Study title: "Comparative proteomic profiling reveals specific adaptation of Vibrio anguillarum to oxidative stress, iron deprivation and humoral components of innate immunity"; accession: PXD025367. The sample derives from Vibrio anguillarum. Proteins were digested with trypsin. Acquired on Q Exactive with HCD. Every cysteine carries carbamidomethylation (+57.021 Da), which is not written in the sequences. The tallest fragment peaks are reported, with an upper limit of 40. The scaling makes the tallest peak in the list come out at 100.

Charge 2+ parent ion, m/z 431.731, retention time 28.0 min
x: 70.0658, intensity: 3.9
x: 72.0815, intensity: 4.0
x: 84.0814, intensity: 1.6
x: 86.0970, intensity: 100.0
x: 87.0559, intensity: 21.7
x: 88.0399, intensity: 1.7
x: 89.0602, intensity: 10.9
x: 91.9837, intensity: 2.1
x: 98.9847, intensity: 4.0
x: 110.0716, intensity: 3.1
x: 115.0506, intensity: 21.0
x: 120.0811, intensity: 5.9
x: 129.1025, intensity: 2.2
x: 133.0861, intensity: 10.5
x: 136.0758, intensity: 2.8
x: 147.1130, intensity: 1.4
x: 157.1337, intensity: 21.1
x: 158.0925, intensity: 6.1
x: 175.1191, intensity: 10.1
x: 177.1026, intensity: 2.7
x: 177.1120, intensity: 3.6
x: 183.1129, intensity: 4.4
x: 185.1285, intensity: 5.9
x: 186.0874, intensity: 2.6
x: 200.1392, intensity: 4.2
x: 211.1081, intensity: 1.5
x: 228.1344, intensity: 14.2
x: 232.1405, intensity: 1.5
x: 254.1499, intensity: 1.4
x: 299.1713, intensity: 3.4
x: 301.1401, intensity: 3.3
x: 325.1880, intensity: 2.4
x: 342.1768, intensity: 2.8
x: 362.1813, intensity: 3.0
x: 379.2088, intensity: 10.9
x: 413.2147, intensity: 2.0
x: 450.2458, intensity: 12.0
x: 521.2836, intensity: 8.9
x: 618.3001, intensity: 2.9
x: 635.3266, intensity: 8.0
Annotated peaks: 175.12: y1, 379.21: y3, 450.25: y4, 521.28: y5, 635.33: y6, 115.05: b1, 228.13: b2, 342.18: b3, 413.21: b4, 158.09: y1-NH3, 362.18: y3-NH3, 618.30: y6-NH3, 87.06: a1, 200.14: a2, 186.09: internal NA, 299.17: internal LNA, 86.10: immonium L/I, 120.08: immonium F
Best hit: [+43.0058]-ALNAAGFR
P(correct): 85%
Could also be: none
Modifications: carbamylation on the N-terminus | Bond coverage: 6 of 7 | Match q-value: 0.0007 | Protein match: Small ribosomal subunit protein uS11 (rpsK, A0ABD4KNL1) | Location: 99-106 | Organism: Vibrio anguillarum | Observed mass: 861.447 Da